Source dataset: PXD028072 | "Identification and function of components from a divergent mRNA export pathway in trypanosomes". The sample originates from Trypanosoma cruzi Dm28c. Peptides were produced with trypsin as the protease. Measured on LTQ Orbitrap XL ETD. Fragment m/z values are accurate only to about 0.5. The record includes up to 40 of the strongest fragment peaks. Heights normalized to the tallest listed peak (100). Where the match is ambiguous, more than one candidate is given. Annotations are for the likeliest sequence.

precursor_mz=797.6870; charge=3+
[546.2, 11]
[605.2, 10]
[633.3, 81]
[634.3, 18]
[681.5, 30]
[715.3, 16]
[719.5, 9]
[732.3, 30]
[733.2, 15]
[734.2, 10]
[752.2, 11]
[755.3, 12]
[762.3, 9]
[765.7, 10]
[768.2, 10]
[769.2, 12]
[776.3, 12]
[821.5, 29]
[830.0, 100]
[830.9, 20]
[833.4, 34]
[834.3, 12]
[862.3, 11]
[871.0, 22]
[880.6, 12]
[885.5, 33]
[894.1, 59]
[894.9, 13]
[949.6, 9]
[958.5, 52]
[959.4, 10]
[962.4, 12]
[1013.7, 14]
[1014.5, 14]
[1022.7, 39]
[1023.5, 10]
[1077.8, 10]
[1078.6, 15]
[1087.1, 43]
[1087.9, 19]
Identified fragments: y4 546.2, b5 605.2, y5 633.3, y5 13C 634.3, y11++ 681.5, y6 732.3, y14++ 830.0, y7 833.4, y7 13C 834.3, b15-H2O++ 871.0, y15++ 894.1, y16++ 958.5, y8 962.4, y17++ 1022.7, y18++ 1087.1
First choice: SMEQEQAPERENETVSQENR
Match probability: 99%
Mods: none
Formula: C93H151N31O41S
Precursor error: -0.5 ppm
Explained intensity: 61%
Bond coverage: 11 of 19
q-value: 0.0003
Protein match: Uncharacterized protein (TCDM_01305, V5BUH4)
Protein positions: 256-275
Precursor neutral mass: 2390.039 Da